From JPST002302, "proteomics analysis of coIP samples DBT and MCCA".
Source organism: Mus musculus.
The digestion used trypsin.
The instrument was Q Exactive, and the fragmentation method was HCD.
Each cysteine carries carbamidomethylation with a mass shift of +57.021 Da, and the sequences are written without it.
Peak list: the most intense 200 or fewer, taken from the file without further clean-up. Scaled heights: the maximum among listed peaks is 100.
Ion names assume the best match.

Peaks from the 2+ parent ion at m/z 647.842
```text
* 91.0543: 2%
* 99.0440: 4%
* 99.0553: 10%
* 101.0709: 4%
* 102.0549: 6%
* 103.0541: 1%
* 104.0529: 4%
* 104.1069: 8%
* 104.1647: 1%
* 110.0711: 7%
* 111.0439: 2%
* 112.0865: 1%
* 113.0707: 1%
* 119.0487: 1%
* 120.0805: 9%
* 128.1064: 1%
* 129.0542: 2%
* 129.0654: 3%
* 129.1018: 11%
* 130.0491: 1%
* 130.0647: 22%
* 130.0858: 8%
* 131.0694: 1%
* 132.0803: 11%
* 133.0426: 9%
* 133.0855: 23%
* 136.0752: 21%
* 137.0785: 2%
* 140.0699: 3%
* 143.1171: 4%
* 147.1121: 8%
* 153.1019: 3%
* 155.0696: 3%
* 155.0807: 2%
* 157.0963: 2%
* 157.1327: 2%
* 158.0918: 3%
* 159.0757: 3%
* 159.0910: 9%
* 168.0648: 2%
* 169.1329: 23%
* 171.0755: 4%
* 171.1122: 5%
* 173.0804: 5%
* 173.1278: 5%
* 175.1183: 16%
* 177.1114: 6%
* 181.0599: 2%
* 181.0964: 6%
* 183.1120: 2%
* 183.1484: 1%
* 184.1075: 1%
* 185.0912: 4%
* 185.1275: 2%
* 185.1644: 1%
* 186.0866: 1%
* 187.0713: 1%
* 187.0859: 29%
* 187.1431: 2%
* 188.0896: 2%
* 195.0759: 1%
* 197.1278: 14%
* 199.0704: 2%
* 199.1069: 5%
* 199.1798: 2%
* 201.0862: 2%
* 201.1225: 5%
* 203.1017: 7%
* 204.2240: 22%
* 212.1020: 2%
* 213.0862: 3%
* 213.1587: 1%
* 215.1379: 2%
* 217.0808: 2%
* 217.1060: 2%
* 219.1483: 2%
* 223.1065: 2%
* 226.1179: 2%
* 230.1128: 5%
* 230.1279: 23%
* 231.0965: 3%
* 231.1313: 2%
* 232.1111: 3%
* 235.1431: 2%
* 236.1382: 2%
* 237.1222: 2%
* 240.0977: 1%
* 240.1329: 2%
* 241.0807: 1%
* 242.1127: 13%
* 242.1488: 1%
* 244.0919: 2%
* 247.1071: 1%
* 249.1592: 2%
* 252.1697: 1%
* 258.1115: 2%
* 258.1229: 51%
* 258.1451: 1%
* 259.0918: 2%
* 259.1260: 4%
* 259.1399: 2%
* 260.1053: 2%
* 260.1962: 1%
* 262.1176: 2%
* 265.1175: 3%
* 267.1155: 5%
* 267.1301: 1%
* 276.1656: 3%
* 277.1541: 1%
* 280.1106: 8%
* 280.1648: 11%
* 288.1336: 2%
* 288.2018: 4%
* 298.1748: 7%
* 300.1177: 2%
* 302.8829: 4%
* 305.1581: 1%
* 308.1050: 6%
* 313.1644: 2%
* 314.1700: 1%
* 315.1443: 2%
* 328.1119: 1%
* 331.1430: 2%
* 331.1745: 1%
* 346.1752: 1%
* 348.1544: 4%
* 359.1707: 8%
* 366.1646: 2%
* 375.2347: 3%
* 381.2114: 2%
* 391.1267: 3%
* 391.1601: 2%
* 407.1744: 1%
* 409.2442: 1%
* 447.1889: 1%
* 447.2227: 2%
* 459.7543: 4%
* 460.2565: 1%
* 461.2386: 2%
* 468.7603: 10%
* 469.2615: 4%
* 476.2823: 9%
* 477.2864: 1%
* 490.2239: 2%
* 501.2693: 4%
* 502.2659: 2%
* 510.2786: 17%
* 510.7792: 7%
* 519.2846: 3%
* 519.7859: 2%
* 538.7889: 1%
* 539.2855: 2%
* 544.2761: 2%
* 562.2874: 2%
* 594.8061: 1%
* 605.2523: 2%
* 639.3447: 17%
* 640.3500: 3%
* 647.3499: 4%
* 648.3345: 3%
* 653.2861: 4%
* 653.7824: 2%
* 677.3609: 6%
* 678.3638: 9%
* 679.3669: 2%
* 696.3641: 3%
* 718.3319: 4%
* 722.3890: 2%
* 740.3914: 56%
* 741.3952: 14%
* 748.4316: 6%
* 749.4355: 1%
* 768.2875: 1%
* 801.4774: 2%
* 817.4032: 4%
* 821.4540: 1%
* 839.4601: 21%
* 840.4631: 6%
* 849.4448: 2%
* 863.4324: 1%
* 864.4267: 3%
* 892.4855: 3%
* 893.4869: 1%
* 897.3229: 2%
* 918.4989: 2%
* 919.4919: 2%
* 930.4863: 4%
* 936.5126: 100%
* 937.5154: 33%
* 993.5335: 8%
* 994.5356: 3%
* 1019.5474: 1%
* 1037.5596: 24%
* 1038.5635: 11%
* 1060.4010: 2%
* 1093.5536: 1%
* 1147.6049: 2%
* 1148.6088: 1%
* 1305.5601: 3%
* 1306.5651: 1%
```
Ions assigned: imm R-NH3 = 112.0865, imm Y = 136.0752, imm Y 13C = 137.0785, y1-NH3 = 158.0918, imm W = 159.0910, int. PV-CO = 169.1329, int. TP-CO = 171.1122, int. VT-CO = 173.1278, y1 = 175.1183, int. TP-H2O = 181.0964, int. VT-H2O = 183.1120, int. PV = 197.1278, int. TP = 199.1069, int. VT = 201.1225, a2 = 230.1279, a2 13C = 231.1313, int. TY-CO = 237.1222, int. TY-H2O = 247.1071, b2 = 258.1229, b2 13C = 259.1260, y2-NH3 = 259.1399, int. TY = 265.1175, y2 = 276.1656, int. TPV-H2O = 280.1648, int. WT = 288.1336, int. TPV = 298.1748, a3 = 331.1745, int. TYT-H2O = 348.1544, b3 = 359.1707, int. TYT = 366.1646, y3 = 375.2347, y8-H2O^2 = 459.7543, y8-H2O^2 13C = 460.2565, int. PVTY = 461.2386, y8^2 = 468.7603, y8^2 13C = 469.2615, y4 = 476.2823, y4 13C = 477.2864, y9-H2O^2 = 510.2786, y9-H2O^2 13C = 510.7792, y9^2 = 519.2846, y9^2 13C = 519.7859, int. PVTYT = 562.2874, y5 = 639.3447, y5 13C = 640.3500, y6 = 740.3914, y6 13C = 741.3952, y7-H2O = 821.4540, y7 = 839.4601, y7 13C = 840.4631, y8-H2O = 918.4989, y8-NH3 = 919.4919, y8 = 936.5126, y8 13C = 937.5154, y9-H2O = 1019.5474, y9 = 1037.5596, y9 13C = 1038.5635
Sequences that fit: {"AWTPVTYTVTR": "high"}
Modified residues: none | Chemical formula: C60H91N15O17 | Calculated mass: 1293.6717 Da | Share of listed intensity explained: 54% | Bonds covered: 9 of 10 | Measured neutral mass: 1293.669 Da